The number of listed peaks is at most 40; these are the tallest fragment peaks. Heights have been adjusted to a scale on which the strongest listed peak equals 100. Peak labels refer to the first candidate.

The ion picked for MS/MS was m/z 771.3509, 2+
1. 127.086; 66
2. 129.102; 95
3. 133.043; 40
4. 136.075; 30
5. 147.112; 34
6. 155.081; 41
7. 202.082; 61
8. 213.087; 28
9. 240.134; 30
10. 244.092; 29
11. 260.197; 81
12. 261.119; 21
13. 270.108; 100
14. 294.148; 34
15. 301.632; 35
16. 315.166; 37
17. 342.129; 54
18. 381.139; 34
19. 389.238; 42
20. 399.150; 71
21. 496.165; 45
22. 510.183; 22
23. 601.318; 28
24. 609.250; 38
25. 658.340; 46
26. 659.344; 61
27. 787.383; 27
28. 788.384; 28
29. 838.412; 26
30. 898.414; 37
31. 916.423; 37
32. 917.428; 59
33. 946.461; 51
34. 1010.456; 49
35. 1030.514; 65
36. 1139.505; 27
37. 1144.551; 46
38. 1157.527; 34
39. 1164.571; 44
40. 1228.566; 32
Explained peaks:
* 260.197 = y2 +KL
* 389.238 = y3 +E
* 601.318 = y5 +PD
* 658.340 = y6 +G
* 787.383 = y7 +E
* 916.423 = y8 +E
* 155.081 = b2 +GP
* 270.108 = b3 +D
* 399.150 = b4 +E
* 898.414 = y8-H2O
* 381.139 = b4-H2O
* 496.165 = b5-NH3
* 609.250 = b6-NH3
* 127.086 = a2
* 342.129 = internal PDE
Peptide matches: {"GPDENLEEGPDEKL": "99%"}
PTMs: none; Elemental formula: C64H100N16O28; Theoretical neutral mass: 1540.6893 Da; Error: -1.3 ppm; Matched intensity: 42%; Bonds covered: 9 of 13; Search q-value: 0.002; Measured neutral mass: 1540.687 Da; Stretches of unproven order: G1-P2, N5-L6, P10-D11, K13-L14

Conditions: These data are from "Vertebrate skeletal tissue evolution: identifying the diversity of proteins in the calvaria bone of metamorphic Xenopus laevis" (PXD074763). The specimen is from Xenopus laevis. Sample details: material: calvaria bone (frontoparietal); time: stage NF60 (metamorphic tadpole). Proteolytic enzyme: trypsin. Run on Q Exactive HF-X. Fragment peaks have been charge-reduced to 1+ wherever their charge could be determined.